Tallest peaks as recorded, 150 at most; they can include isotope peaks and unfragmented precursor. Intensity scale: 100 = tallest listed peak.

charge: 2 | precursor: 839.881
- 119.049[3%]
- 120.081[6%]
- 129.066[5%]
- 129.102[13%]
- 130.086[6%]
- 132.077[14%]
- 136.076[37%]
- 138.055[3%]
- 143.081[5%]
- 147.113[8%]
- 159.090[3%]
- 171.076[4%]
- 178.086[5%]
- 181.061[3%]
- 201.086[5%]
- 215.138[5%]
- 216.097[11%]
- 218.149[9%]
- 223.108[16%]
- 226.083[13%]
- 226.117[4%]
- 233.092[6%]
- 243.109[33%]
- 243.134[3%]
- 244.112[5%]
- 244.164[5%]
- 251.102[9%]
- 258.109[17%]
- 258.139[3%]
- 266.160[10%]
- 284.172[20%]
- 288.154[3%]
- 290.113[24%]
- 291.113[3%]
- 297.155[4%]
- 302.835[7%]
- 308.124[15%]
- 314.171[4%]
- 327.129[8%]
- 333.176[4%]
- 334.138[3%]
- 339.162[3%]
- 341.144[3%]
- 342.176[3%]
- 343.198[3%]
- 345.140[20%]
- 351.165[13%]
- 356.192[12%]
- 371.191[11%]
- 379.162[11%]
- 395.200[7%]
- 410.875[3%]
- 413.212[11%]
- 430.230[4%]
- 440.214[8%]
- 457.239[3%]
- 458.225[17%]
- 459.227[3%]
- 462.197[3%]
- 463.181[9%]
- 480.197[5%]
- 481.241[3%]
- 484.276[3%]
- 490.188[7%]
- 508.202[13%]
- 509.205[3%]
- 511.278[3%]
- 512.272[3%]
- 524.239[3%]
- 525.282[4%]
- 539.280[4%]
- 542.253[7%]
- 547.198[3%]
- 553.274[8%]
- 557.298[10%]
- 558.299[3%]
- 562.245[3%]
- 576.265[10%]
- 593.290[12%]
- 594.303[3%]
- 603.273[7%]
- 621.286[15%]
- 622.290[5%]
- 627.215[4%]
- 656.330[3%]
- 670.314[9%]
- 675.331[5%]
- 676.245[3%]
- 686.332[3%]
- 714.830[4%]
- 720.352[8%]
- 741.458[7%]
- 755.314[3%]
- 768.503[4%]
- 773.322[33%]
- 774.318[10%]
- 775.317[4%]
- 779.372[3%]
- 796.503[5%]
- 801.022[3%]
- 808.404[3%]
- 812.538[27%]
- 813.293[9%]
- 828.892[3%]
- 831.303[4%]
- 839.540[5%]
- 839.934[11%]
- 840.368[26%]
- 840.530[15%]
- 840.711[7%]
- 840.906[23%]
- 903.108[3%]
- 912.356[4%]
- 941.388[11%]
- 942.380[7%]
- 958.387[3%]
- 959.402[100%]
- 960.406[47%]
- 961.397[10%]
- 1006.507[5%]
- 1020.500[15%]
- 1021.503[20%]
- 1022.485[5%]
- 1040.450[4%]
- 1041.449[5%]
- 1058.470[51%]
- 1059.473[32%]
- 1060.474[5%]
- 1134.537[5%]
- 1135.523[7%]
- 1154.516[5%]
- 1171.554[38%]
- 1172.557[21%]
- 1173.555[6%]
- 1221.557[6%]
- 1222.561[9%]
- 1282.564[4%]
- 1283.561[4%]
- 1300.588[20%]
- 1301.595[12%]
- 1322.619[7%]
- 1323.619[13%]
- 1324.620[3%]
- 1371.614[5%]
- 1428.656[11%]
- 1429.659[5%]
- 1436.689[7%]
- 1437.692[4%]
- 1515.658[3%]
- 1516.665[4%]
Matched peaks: 147.113 y1 +K, 284.172 y2 +H, 413.212 y3 +E, 542.253 y4 +E, 670.314 y5 +Q, 773.322 y6 +C, 959.402 y7 +W, 1058.470 y8 +V, 1171.554 y9 +L, 1300.588 y10 +E, 1428.656 y12 +GA, 714.830 y12(2+), 251.102 b2 +YS, 308.124 b3 +G, 379.162 b4 +A, 508.202 b5 +E, 621.286 b6 +L, 720.352 b7 +V, 129.102 y1-H2O, 130.086 y1-NH3, 266.160 y2-H2O, 395.200 y3-H2O, 524.239 y4-H2O, 755.314 y6-H2O, 941.388 y7-H2O, 1040.450 y8-H2O, 1041.449 y8-NH3, 1154.516 y9-NH3, 233.092 b2-H2O, 290.113 b3-H2O, 490.188 b5-H2O, 603.273 b6-H2O, 223.108 a2, 351.165 a4, 593.290 a6, 129.066 int(GA), 201.086 int(AE), 215.138 int(EL-CO), 216.097 int(SGA), 243.134 int(EL), 258.109 int(QE), 314.171 int(AEL), 345.140 int(SGAE), 371.191 int(GAEL), 547.198 int(WCQE), 136.076 imm. Y, 159.090 imm. W, 291.113 b3-H2O+i, 509.205 b5+i, 622.290 b6+i, 960.406 y7+i, 1059.473 y8+i, 1060.474 y8+2i, 1172.557 y9+i, 1173.555 y9+2i, 1301.595 y10+i, 1429.659 y12+i
Shortlist:
1) YSGAELVWCQEEHK | 0.99
Mods: none
Elemental formula: C74H107N19O24S
Monoisotopic mass: 1677.7457 Da
Matched intensity: 56%
Bonds covered: 12 of 13
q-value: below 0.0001
Source protein: 2-oxoglutarate dehydrogenase-like, mitochondrial (Ogdhl, E9Q7L0)
Precursor neutral mass: 1677.747 Da
Residues the ladder does not order: Y1-S2

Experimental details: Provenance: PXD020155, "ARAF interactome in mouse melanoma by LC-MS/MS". The sample was taken from Mus musculus. Sample details: strain: NRAS-mutated mouse melanoma cells; material: cultured melanoma cells; medium: HAM F-12 with 10% fetal bovine serum; extract: anti-ARAF immunoprecipitation, on-bead tryptic digest. Proteins were proteolysed with trypsin. Mass spectrometer: Q Exactive HF-X. Fragmentation method: HCD.